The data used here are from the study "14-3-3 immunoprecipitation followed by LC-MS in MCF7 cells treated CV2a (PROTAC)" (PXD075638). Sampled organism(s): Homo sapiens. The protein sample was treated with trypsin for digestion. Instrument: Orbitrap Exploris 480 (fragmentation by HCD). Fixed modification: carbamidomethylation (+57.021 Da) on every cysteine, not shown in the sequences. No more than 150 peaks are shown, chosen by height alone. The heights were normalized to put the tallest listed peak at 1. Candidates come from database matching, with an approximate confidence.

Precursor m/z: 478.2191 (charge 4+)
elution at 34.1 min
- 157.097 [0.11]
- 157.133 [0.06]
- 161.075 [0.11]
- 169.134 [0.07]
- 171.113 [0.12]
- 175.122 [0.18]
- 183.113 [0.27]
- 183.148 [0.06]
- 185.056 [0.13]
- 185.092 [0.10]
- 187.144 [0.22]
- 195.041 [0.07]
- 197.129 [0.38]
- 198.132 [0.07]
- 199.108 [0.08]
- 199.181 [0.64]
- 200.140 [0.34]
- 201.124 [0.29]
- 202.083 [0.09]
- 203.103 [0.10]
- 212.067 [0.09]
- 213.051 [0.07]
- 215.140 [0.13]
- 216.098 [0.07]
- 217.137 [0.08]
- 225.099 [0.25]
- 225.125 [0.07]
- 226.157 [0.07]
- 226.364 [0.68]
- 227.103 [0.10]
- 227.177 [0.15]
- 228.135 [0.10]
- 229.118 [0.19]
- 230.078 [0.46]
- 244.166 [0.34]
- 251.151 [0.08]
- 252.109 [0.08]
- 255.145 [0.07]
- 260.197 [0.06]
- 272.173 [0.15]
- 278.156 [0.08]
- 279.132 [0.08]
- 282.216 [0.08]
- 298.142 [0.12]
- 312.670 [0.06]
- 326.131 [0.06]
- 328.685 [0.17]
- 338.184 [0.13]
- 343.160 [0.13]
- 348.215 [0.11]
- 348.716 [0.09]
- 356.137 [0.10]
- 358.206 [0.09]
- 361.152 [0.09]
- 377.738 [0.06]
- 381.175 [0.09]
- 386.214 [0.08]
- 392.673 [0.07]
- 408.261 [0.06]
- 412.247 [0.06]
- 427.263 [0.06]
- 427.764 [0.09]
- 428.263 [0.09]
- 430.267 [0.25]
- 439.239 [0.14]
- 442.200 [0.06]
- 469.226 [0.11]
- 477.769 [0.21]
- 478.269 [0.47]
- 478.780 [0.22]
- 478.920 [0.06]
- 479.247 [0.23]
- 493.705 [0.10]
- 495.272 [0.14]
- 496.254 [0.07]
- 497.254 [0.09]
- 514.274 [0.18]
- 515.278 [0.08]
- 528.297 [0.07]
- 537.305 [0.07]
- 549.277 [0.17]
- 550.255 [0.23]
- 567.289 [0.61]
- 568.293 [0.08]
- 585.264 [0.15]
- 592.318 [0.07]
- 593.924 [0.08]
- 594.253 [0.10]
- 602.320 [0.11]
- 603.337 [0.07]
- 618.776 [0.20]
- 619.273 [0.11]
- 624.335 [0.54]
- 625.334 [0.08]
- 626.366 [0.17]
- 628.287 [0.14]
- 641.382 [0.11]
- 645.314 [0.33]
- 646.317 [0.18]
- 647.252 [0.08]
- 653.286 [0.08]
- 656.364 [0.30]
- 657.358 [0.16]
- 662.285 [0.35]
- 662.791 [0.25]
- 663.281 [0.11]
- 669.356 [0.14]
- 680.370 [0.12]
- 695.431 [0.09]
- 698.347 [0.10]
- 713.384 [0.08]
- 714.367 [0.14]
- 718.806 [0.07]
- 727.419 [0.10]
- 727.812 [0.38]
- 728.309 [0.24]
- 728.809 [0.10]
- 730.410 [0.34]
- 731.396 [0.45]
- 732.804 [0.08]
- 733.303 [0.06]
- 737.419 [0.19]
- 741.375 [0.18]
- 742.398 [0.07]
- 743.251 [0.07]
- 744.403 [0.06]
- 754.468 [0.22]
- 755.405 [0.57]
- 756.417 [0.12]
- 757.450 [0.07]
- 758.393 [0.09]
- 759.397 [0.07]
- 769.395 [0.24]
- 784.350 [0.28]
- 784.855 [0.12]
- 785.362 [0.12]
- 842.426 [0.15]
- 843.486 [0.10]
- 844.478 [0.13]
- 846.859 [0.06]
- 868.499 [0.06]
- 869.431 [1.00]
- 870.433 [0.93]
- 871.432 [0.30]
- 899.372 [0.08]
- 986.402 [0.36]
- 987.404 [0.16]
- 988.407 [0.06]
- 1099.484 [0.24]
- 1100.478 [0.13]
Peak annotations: y2 = 244.166 | y3 = 358.206 | y4 = 495.272 | y6 = 784.350 | y6²⁺ = 392.673 | y7 = 899.372 | y8 = 986.402 | y8²⁺ = 493.705 | y9 = 1099.484 | y9²⁺ = 550.255 | y10²⁺ = 618.776 | y11²⁺ = 662.285 | y12²⁺ = 727.812 | b2 = 229.118 | b3 = 343.160 | y2-H2O = 226.157 | y11-H2O²⁺ = 653.286 | y12-H2O²⁺ = 718.806 | b3-NH3 = 326.131 | b9-H2O²⁺ = 497.254 | a2 = 201.124 | y10²⁺ isotope = 619.273 | y11²⁺ isotope = 662.791 | y12²⁺ isotope = 728.309 | y12²⁺ 2nd isotope = 728.809 | y8 isotope = 987.404 | y8 2nd isotope = 988.407 | y9 isotope = 1100.478
Suggested sequence: LDNLMSHLSDCEHNPK
ID confidence: 0.99
PTMs: only the fixed ones
Precursor mass error: +0.8 ppm
Intensity explained: 19%
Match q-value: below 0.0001
Taxon: Homo sapiens
Order not shown by the fragments: L1-D2, C11-E12, P15-K16